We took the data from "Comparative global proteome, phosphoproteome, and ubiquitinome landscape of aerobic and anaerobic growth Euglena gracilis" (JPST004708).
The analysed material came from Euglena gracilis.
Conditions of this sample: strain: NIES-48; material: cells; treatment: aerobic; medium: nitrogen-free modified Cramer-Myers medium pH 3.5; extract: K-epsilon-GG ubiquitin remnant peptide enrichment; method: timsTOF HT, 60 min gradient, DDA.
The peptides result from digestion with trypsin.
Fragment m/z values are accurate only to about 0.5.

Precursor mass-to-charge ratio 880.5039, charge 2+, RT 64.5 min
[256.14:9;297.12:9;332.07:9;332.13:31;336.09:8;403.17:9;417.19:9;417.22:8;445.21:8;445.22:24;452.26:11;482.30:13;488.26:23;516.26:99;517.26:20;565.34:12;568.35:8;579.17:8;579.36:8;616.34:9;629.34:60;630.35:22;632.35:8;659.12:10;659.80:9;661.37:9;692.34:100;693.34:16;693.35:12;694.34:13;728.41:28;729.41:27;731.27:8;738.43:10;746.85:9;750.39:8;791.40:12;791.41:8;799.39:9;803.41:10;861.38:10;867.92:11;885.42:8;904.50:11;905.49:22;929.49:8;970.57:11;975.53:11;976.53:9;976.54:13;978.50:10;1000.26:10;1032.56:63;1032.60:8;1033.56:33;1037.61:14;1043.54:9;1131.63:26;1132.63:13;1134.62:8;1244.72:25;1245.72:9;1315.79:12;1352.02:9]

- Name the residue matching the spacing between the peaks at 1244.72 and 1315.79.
  The residue mass of alanine (A) is 71.04, which matches the gap of 71.07.

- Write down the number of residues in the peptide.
  Peptide length = 17 residues.

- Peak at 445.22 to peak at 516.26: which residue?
  The residue matching the gap of 71.04 is alanine (A), residue mass 71.04.

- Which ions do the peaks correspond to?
  y6 692.34
y7 +V 791.40
y8 +L 904.50
y9 +A 975.53
y10 +G 1032.56
y11 +V 1131.63
y12 +I 1244.72
y13 +A 1315.79
b3 +LAM(ox) 332.13
b4 +L 445.22
b5 +A 516.26
b6 +I 629.34
b7 +V 728.41
a4 417.19
a5 or y9²⁺ 488.26
b5 M+1 517.26
b6 M+1 630.35
y6 M+1 693.34
y11 M+1 1132.63
y12 M+1 1245.72

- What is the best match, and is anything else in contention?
  LAM(ox)LAIVGALVPDYLGK - almost certain

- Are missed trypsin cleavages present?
  Count: 0.